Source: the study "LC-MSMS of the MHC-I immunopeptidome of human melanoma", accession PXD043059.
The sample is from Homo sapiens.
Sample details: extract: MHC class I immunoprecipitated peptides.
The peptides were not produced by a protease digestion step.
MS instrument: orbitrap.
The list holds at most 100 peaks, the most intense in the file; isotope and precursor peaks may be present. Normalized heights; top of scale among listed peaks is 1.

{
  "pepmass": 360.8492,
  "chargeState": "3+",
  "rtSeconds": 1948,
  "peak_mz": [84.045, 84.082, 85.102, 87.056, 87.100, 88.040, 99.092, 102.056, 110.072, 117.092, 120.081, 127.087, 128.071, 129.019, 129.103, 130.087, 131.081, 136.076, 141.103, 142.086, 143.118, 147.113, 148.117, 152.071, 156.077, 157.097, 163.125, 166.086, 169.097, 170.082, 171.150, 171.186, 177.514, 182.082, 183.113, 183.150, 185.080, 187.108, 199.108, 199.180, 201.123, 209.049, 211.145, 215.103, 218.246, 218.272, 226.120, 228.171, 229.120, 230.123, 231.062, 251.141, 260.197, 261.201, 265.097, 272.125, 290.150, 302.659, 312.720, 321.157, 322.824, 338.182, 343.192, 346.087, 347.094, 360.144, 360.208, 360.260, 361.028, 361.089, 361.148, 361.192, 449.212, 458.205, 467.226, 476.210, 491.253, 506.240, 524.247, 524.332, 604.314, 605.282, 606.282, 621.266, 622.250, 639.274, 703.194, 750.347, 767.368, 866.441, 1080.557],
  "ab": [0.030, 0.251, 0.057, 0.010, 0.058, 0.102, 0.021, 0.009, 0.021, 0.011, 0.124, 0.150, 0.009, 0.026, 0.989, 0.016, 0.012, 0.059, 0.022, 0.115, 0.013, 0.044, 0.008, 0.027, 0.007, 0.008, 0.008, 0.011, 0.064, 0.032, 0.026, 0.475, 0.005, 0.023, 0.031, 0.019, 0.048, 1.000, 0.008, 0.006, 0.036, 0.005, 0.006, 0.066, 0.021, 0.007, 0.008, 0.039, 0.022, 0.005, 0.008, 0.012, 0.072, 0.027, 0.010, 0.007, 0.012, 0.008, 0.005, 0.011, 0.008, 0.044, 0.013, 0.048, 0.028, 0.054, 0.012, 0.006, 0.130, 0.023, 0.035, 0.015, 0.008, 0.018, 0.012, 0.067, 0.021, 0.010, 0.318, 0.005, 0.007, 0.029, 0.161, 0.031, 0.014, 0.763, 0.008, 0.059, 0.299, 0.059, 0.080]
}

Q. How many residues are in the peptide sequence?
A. Length: 9 residues.

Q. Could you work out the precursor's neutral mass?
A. Neutral mass: 1079.526 Da; formula: (m/z − 1.00728) × 3.

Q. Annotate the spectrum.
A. 84.045 is E-H2O immonium; 84.082 is K-NH3 immonium; 88.040 is a1; 102.056 is E immonium; 136.076 is Y immonium; 182.082 is y1; 187.108 is a2; 215.103 is b2; 228.171 is int VK; 321.157 is y2-NH3; 338.182 is y2; 449.212 is y3-H2O; 467.226 is y3; 506.240 is y4-H2O; 524.247 is y4; 621.266 is y5-H2O; 622.250 is y5-NH3; 639.274 is y5; 750.347 is y6-NH3; 767.368 is y6; 866.441 is y7

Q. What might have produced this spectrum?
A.
1) DVVKDGERY - 99%

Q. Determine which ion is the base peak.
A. The peak at m/z 187.108 is the ion a2, which here means the first 2 residues (DV), charge 1+, minus CO.